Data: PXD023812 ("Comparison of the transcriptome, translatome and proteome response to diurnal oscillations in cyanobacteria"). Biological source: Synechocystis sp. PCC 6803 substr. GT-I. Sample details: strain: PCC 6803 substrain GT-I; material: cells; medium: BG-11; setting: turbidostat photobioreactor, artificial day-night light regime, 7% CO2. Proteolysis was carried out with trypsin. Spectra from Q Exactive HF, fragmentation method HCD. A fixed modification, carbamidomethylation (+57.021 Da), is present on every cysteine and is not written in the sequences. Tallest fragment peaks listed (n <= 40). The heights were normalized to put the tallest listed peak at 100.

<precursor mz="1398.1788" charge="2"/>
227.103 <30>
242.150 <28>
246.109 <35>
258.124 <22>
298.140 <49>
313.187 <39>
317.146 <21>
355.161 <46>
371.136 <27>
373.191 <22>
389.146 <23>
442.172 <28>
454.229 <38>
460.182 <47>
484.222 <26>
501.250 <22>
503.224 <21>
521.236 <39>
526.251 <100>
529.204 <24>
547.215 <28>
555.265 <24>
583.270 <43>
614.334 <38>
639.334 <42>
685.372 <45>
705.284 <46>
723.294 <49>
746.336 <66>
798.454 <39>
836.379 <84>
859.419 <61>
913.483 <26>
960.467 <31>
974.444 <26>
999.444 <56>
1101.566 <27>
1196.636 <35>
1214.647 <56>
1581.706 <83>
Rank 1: LQAMGIAIDSLTPEQVEYIN[Deamidated]SWASGT (85%); alternatively something unlisted (15%)
Chemical formula: C123H191N29O43S | Monoisotopic mass: 2794.3371 Da | Mass error: +2.1 ppm | Explained intensity: 72% | From protein: Adenosylhomocysteinase (ahcY, P74008) | Measured neutral mass: 2794.343 Da | Stretches of unproven order: L1-Q2, M4-G5, S10-T12, P13-E17, N20-S21, W22-T26
Peak labels:
internal-PE	227.103
b2	242.150
y3-H2O	246.109
internal-WA	258.124
b3	313.187
y4-H2O	317.146
internal-PEQ	355.161
internal-N[Deamidated]SW-H2O	371.136
internal-AMGI	373.191
internal-N[Deamidated]SW	389.146
internal-PEQV	454.229
internal-N[Deamidated]SWA	460.182
b5-NH3	484.222
b5	501.250
y5-H2O	503.224
y5	521.236
internal-PEQVE	583.270
b6	614.334
b7	685.372
y7-H2O	705.284
y7	723.294
internal-PEQVEY	746.336
b8	798.454
y8	836.379
b9	913.483
y9	999.444
b12-H2O	1196.636
b12	1214.647
y14	1581.706